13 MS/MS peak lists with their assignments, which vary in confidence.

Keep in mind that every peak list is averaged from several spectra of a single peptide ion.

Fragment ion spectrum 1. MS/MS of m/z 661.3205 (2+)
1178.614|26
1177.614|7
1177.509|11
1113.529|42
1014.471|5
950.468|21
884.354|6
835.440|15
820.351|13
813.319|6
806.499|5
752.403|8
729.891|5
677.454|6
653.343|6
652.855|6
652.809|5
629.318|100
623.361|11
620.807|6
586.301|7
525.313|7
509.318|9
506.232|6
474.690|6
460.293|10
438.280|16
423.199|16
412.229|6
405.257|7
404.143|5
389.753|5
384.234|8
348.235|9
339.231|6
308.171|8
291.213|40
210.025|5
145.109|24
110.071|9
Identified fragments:
145.109: cleaved tag
291.213: y1
308.171: b1
423.199: b2
438.280: y2
506.232: b3-CH4SO
509.318: y3
623.361: y4
629.318: precursor-CH4SO++
652.809: precursor-NH3++
752.403: y5
813.319: b5
820.351: b6-CH4SO
835.440: y6-CH4SO
884.354: b6
950.468: y7-CH4SO
1014.471: y7
Candidate: (itraq4)-YDM(ox)ENAFK(itraq4)
Estimated confidence: 0.99
Share of listed intensity explained: 59%

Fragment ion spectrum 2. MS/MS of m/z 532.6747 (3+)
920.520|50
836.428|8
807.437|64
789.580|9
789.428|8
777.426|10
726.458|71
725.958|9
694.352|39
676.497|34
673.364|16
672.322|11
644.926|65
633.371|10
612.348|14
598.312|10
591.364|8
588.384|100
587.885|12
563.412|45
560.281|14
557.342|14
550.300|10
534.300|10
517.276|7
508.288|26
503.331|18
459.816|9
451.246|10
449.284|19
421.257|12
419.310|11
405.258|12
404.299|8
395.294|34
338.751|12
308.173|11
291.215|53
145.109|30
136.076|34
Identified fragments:
136.076: immonium Y
145.109: cleaved tag
291.215: y1
308.173: b1
338.751: y3++
395.294: y4++
421.257: b2
459.816: y5++
503.331: y6++
563.412: y2
588.384: y8++
591.364: b4
644.926: y9++
676.497: y3
789.428: b6-H2O
789.580: y4
807.437: b6
920.520: b7
Candidate: (itraq4)-YILGSEIIK(itraq4)K(itraq4)
Estimated confidence: 0.99
Share of listed intensity explained: 63%

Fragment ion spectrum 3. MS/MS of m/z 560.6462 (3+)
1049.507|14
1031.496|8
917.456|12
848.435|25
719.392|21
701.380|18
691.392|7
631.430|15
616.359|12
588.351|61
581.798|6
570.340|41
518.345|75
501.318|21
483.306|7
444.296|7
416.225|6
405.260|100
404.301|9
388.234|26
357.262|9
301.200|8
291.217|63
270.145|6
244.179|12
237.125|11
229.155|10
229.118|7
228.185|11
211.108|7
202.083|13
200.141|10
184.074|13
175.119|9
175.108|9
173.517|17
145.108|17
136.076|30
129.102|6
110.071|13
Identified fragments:
145.108: cleaved tag
184.074: SN-H2O internal
202.083: SN internal
244.179: b1
291.217: y1
357.262: b2
388.234: y2-NH3
405.260: y2
444.296: b3
483.306: b4-H2O
501.318: b4
518.345: y3
570.340: b5-H2O
581.798: y9-NH3++
588.351: b5
631.430: y4
691.392: a6
701.380: b6-H2O
719.392: b6
848.435: b7
917.456: b8-H2O
1031.496: b9-H2O
1049.507: b9
Candidate: (itraq4)-VLSGSMESNLLNK(itraq4)
Estimated confidence: 0.99
Share of listed intensity explained: 76%

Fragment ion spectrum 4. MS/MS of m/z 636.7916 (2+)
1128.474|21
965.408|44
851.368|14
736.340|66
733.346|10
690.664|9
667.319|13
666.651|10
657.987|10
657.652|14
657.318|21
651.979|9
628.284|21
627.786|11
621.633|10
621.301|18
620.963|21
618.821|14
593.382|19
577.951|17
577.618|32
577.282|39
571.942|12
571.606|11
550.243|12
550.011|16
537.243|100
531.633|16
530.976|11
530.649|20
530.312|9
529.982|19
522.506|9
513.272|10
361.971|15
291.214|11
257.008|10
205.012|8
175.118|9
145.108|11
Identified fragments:
145.108: cleaved tag
175.118: y1
537.243: b3
550.243: y5
627.786: precursor-H2O++
628.284: precursor-NH3++
736.340: y7
851.368: y8
965.408: y9
Candidate: (itraq4)-YNDVSSC(cam)GAR
Estimated confidence: 0.99
Share of listed intensity explained: 38%

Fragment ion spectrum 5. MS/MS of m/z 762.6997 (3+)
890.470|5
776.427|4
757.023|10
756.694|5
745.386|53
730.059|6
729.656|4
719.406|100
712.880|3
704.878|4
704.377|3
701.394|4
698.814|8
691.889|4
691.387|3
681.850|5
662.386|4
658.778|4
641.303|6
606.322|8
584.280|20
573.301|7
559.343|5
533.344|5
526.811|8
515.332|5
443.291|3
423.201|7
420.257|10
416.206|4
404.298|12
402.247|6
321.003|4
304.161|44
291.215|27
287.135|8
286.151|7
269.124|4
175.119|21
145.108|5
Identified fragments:
145.108: cleaved tag
291.215: y1
404.298: y2
423.201: b2
515.332: y3-H2O
533.344: y3
584.280: b7++
641.303: b8++
662.386: y4
698.814: b9++
756.694: precursor-H2O+++
757.023: precursor-NH3+++
776.427: y5
890.470: y6
Candidate: (itraq4)-YDENK(itraq4)NDNDNNEELK(itraq4)
Estimated confidence: 0.99
Share of listed intensity explained: 27%

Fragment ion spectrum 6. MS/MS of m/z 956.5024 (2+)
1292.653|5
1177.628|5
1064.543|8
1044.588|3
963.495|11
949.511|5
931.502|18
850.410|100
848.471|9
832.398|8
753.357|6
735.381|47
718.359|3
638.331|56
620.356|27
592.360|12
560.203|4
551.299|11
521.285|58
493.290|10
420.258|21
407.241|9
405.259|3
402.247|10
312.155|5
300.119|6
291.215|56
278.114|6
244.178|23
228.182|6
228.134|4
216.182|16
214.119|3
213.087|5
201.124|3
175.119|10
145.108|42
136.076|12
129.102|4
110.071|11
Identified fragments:
136.076: immonium Y
145.108: cleaved tag
213.087: PD internal
214.119: NV internal
216.182: a1
244.178: b1
278.114: YN internal
291.215: y1
300.119: PDS internal
402.247: y2-H2O
407.241: b2
420.258: y2
493.290: a3
521.285: b3
551.299: y3
560.203: PDSME internal
592.360: a4
620.356: b4
638.331: y4
718.359: b5-NH3
735.381: b5
753.357: y5
832.398: y6-H2O
848.471: b6
850.410: y6
931.502: b7-H2O
949.511: b7
963.495: y7
1044.588: b8-H2O
1064.543: y8
1177.628: y9
1292.653: y10
Candidate: (itraq4)-VYNVDLTIPDSMEK(itraq4)
Estimated confidence: 0.99
Share of listed intensity explained: 93%

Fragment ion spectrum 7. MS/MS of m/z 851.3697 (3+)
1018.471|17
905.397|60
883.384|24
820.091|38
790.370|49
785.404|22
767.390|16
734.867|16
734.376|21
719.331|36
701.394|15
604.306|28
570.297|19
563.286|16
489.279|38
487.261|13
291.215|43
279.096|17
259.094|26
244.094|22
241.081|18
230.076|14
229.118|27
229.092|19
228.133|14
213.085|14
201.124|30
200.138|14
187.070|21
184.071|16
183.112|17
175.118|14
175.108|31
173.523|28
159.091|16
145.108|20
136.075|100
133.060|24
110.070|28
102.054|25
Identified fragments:
102.054: immonium E
136.075: immonium Y
145.108: cleaved tag
159.091: immonium W
175.118: y1
489.279: y4
604.306: y5
719.331: y6
790.370: y7
905.397: y8
Candidate: (itraq4)-VW(ox)TS(ph)GQVEEYDLDADDINSR
Estimated confidence: 0.40
Other possibilities: (itraq4)-VW(ox)T(ph)SGQVEEYDLDADDINSR 0.25; (itraq4)-VW(ox)TSGQVEEY(ph)DLDADDINSR 0.20

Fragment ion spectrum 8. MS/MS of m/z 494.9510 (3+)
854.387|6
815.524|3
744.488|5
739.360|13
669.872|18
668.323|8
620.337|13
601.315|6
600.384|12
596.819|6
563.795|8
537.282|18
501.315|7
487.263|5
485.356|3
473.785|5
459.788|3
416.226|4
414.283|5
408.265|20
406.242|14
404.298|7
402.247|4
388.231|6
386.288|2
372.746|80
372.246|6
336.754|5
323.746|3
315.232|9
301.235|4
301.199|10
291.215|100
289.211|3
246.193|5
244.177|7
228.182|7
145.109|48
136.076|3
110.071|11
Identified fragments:
145.109: cleaved tag
244.177: b1
291.215: y1
315.232: b3++
372.746: b4++
386.288: LK(itraq4) internal
388.231: y2-H2O
406.242: y2
408.265: b5++
473.785: b6++
501.315: LK(itraq4)D internal
537.282: y3
563.795: y7++
596.819: b8++
620.337: y8++
668.323: y4
739.360: y5
744.488: b4
815.524: b5
854.387: y6
Candidate: (itraq4)-VLK(itraq4)DAMMDK(itraq4)
Estimated confidence: 0.99
Share of listed intensity explained: 75%

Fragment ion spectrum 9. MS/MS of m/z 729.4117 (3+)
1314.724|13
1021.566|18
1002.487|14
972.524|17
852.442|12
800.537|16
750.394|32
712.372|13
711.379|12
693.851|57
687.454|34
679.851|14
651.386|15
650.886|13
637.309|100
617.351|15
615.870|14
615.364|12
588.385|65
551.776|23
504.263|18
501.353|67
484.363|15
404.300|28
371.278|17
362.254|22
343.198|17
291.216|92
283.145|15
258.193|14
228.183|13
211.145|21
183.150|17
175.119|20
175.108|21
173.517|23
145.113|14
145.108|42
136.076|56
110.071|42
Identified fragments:
145.108: cleaved tag
183.150: PL-CO internal
211.145: PL internal
291.216: y1
404.300: y2
501.353: y3
551.776: b8++
588.385: y4
637.309: b10++
687.454: y5
693.851: b11++
750.394: b12++
800.537: y6
Candidate: (itraq4)-VMNLDRNDGNILVSPLK(itraq4)
Estimated confidence: 0.99
Share of listed intensity explained: 55%

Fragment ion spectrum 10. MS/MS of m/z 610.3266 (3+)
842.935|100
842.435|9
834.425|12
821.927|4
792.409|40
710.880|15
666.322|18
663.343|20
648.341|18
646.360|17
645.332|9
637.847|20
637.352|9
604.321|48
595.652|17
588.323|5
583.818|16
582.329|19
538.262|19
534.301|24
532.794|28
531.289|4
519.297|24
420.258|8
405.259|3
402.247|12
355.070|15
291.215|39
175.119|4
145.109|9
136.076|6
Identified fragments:
136.076: immonium Y
145.109: cleaved tag
291.215: y1
402.247: y2-H2O
420.258: y2
519.297: b6++
531.289: K(itraq4)EE internal
532.794: y6++
534.301: y3
538.262: b3
582.329: y7++
583.818: b7++
604.321: precursor-H2O+++
637.352: y8-H2O++
637.847: y8-NH3++
645.332: y4-H2O
646.360: y8++
648.341: b8++
663.343: y4
666.322: b4
710.880: y9++
Candidate: (itraq4)-TYEQVK(itraq4)EENEK(itraq4)
Estimated confidence: 0.99
Share of listed intensity explained: 65%

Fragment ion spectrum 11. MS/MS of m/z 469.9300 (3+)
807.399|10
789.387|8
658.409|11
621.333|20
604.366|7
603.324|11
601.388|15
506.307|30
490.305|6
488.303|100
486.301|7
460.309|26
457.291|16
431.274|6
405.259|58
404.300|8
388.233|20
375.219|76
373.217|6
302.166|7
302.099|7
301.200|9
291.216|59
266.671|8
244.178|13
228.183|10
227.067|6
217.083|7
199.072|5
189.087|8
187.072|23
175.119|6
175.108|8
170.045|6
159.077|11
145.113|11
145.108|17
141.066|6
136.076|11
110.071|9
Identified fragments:
145.108: cleaved tag
159.077: GE-CO internal
187.072: GE internal
189.087: DT-CO internal
199.072: DT-H2O internal
217.083: DT internal
244.178: b1
291.216: y1
302.099: GED internal
302.166: y4-H2O++
375.219: b2
388.233: y2-NH3
405.259: y2
460.309: a3
488.303: b3
506.307: y3
601.388: b4
603.324: y4-H2O
621.333: y4
658.409: b5
789.387: y6-H2O
807.399: y6
Candidate: (itraq4)-VMIIGEDTNK(itraq4)
Estimated confidence: 0.99
Share of listed intensity explained: 79%

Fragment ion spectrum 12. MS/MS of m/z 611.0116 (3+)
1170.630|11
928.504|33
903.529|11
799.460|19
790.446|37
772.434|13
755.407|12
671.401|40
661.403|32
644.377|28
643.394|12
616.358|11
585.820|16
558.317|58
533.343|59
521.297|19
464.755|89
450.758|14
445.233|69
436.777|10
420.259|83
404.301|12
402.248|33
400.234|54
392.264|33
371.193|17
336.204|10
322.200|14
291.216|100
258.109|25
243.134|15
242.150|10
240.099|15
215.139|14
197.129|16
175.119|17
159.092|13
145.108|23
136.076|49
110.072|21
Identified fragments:
110.072: immonium H
136.076: immonium Y
145.108: cleaved tag
215.139: EL-CO internal
240.099: QE-H2O internal
242.150: LQ internal
243.134: EL internal
258.109: QE internal
291.216: y1
322.200: y4-H2O++
336.204: b4++
371.193: LQE internal
400.234: b5++
402.248: y2-H2O
420.259: y2
445.233: b2
464.755: b6++
521.297: b7++
533.343: y3
558.317: b3
585.820: b8++
643.394: y4-H2O
644.377: y4-NH3
661.403: y4
671.401: b4
772.434: y5-H2O
790.446: y5
799.460: b5
903.529: y6
928.504: b6
1170.630: b8
Candidate: (itraq4)-YHILQELEQIEK(itraq4)
Estimated confidence: 0.99
Share of listed intensity explained: 88%

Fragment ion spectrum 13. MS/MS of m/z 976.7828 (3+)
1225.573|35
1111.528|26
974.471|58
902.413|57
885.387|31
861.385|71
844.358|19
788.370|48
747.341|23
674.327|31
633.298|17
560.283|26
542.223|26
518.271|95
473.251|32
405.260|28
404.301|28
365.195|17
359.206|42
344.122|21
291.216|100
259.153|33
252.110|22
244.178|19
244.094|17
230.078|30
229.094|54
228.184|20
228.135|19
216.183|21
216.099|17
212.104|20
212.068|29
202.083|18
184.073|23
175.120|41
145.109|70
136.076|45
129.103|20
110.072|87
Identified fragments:
110.072: immonium H
145.109: cleaved tag
175.120: y1
184.073: NS-H2O internal
202.083: NS internal
212.104: NP internal
216.099: TN internal
216.183: a1
228.135: IN internal
229.094: NN internal
230.078: DN internal
244.178: b1
252.110: NH internal
344.122: NND internal
359.206: b2
365.195: INH internal
473.251: b3
518.271: y4
542.223: PTNND internal
560.283: b4
633.298: y5
674.327: b5
747.341: y6
788.370: b6
844.358: y7-NH3
861.385: y7
885.387: b7-NH3
902.413: b7
974.471: y8
1111.528: y9
1225.573: y10
Candidate: (itraq4)-VDNSNNNPTNNDFINHLNNDTQNR
Estimated confidence: 0.99
Share of listed intensity explained: 78%

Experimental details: Sample organism: Plasmodium falciparum. The peptide ions were fragmented by HCD.